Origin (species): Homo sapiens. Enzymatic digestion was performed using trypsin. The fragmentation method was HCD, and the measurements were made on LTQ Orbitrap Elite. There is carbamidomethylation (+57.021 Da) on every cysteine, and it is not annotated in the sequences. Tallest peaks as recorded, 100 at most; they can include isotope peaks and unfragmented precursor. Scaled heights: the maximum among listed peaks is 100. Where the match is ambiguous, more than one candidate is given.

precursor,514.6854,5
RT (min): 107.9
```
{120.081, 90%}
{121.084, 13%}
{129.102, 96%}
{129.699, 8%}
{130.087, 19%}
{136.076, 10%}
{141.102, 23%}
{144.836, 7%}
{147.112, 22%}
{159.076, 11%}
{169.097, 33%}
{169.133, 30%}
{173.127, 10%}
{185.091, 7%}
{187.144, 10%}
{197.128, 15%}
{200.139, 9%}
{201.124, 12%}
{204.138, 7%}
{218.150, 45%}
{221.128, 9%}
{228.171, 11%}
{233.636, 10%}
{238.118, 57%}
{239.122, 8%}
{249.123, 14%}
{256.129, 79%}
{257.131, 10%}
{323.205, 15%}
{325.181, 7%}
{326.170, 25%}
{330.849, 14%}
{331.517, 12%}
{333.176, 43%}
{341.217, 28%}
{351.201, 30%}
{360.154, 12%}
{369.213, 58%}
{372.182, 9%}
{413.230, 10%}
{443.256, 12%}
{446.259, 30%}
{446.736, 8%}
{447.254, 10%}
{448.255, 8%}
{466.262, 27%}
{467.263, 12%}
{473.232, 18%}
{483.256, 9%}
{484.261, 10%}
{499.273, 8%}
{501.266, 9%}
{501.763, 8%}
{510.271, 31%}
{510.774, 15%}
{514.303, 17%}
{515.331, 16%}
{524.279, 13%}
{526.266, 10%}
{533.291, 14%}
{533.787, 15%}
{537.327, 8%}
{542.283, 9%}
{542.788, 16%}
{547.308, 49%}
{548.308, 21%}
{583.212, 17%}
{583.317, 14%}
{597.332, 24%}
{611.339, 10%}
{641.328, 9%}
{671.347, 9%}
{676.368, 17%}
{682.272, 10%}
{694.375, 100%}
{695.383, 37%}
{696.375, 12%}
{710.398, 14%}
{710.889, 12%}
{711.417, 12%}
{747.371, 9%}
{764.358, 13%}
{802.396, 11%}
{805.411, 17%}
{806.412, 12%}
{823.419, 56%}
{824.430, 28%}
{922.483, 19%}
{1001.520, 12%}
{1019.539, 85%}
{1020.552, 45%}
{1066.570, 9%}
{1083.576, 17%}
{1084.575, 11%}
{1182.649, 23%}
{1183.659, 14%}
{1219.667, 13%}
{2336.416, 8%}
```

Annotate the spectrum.
694.375 → y6
129.102 → y1-18
120.081 → F immonium
1019.539 → y9
256.129 → int. PAS
369.213 → b4-17
238.118 → int. PAS-18
823.419 → y7
547.308 → y5
218.150 → y2
333.176 → y3
695.383 → y6 isotope
169.097 → int. PA
510.271 → y9^2
169.133 → int. VP-28
446.259 → y4
824.430 → y7 isotope
466.262 → int. PASLP
326.170 → int. PVE
597.332 → b7
141.102 → b3-18^2
1182.649 → b13
147.112 → y1
548.308 → y5 isotope
922.483 → y8
130.087 → y1-17
1083.576 → b12
805.411 → y7-18
676.368 → y6-18
510.774 → y9^2 isotope
197.128 → int. VP
533.787 → b12-18^2 isotope
533.291 → b12-18^2
249.123 → int. FT
583.317 → b13-17^2
1183.659 → b13 isotope
1219.667 → y11
121.084 → F immonium isotope
1001.520 → y9-18
467.263 → int. PASLP isotope
443.256 → b5
806.412 → y7-18 isotope
201.124 → y2-17
1084.575 → b12 isotope
159.076 → int. AS
228.171 → b2
257.131 → int. PAS isotope
221.128 → int. FT-28
200.139 → y2-18
483.256 → int. PGLNT
542.283 → b12^2
501.266 → y9-18^2
239.122 → int. PAS-18 isotope
501.763 → y9-18^2 isotope

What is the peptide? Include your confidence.
* VKASGPGLNTTGVPASLPVEFTIDAK (high)